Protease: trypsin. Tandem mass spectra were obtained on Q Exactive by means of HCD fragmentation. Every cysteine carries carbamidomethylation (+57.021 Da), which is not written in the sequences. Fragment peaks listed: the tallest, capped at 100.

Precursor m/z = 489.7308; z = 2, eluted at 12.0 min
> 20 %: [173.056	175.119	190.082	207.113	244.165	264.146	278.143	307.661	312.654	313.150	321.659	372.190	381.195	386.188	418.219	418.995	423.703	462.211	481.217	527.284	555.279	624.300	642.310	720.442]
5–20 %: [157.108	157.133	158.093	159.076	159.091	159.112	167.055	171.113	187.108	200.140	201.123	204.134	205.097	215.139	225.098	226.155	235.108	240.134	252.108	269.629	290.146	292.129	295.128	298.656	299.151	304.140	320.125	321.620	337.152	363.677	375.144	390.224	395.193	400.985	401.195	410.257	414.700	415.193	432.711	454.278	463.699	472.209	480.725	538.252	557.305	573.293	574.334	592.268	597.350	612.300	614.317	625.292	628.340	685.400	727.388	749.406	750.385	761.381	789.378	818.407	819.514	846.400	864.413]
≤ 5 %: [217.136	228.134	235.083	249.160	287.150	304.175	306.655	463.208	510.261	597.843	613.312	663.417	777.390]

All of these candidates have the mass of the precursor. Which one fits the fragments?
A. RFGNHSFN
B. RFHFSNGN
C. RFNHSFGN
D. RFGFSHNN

Candidate C, RFNHSFGN. Matching the b and y ions to the spectrum gives 5 for A, 6 for B, 12 for C and 3 for D.

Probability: 0.98
Peaks accounted for:
y2 190.082
y3 337.152
b2 304.175
b3 418.219
b4 555.279
b4^2 278.143
b5 642.310
b5^2 321.659
b6 789.378
b6^2 395.193
b7 846.400
b7^2 423.703
y2-NH3 173.056
y3-NH3 320.125
b2-NH3 287.150
b3-NH3 401.195
b4-NH3 538.252
b4-NH3^2 269.629
b5-H2O 624.300
b5-H2O^2 312.654
b6-H2O^2 386.188
b7-H2O^2 414.700
b7-NH3^2 415.193
a3 390.224
a4 527.284
a5 614.317
a6 761.381
a7 818.407
precursor-H2O^2 480.725
precursor-NH3^2 481.217
internal-FG 205.097
internal-SF-CO 207.113
internal-HS 225.098
internal-SF 235.108
internal-NH 252.108
internal-SFG 292.129